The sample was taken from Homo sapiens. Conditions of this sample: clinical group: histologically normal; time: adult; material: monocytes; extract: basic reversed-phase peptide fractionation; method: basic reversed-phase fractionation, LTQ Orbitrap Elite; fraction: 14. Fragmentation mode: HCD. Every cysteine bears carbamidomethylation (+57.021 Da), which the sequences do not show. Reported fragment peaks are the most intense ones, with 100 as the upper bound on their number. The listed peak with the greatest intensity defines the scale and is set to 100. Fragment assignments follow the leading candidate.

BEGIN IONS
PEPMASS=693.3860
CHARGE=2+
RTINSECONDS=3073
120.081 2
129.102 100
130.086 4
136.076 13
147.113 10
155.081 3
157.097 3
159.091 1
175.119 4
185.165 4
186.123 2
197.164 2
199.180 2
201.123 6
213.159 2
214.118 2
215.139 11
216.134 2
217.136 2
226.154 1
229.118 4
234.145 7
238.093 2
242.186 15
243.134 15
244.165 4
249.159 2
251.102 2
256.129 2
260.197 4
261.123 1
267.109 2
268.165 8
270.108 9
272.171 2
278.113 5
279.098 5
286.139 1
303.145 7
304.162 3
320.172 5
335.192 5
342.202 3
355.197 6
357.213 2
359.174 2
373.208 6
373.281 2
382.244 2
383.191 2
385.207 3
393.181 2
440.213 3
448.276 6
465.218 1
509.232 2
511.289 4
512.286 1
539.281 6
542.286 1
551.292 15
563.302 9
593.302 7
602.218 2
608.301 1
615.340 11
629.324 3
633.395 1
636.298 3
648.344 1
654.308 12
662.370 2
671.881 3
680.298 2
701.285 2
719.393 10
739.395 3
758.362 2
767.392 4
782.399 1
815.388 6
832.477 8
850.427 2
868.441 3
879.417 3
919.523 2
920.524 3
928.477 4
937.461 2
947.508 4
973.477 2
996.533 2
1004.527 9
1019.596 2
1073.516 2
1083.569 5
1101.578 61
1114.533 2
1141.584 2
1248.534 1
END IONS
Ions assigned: y1 +K = 147.113 | y2 +S = 234.145 | y3 +T = 335.192 | y4 +L = 448.276 | y5 +D = 563.302 | y6 +V = 662.370 | y7 +G = 719.393 | y8 +L = 832.477 | y9 +D = 947.508 | y10 +G = 1004.527 | y11 +P = 1101.578 | y11^2 = 551.292 | y12^2 +K = 615.340 | b1 +(+43.01)-I = 157.097 | b3 +KP = 382.244 | y1-NH3 = 130.086 | y2-H2O = 216.134 | y11-H2O = 1083.569 | y11-H2O^2 = 542.286 | b2-NH3 = 268.165 | a1 = 129.102 | PG internal = 155.081 | DL-CO internal = 201.123 | LT internal = 215.139 | KP internal = 226.154 | DL internal = 229.118 | PGD internal = 270.108 | GDL internal = 286.139 | PGDL internal = 383.191 | DLGV internal = 385.207 | PGDLG internal = 440.213 | PGDLGV internal = 539.281
Shortlist:
#1 (+43.01)-IKPGDLGVDLTSK | firm, 99%
Mods: carbamylation on the N-terminus; Error: +0.9 ppm; Intensity explained: 60%; Order not fixed by the main ion series: none